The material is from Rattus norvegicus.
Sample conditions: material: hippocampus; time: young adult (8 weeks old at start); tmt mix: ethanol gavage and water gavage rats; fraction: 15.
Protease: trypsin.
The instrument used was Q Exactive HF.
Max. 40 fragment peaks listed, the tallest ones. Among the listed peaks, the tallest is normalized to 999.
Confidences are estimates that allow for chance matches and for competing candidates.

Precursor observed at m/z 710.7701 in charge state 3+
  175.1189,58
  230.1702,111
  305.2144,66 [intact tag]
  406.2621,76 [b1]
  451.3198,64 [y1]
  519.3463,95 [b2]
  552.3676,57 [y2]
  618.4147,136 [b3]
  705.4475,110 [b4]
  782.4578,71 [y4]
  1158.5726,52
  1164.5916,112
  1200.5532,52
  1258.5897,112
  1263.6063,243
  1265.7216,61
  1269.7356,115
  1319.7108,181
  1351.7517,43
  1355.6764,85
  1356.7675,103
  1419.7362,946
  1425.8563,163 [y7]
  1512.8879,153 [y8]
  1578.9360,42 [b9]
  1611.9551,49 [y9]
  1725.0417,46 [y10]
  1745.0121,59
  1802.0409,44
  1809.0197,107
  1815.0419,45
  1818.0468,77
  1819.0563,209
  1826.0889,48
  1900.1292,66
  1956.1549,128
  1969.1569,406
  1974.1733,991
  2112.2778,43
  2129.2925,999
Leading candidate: (+304.21)-TLVSPNK(+304.21)TETK(+304.21) 0.99
PTMs: a TMTpro tag on the N-terminus, a TMTpro tag on K7 and a TMTpro tag on K11
Mass error: +0.3 ppm
Share of listed intensity explained: 17%
Cleavages seen: 7 of 10
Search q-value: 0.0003
Protein match: Breast carcinoma-amplified sequence 1 homolog (Bcas1, Q3ZB98)
Protein positions: 293-303
Organism: Rattus norvegicus
Neutral mass: 2129.288 Da
Order not shown by the fragments: P5-K7, T8-E9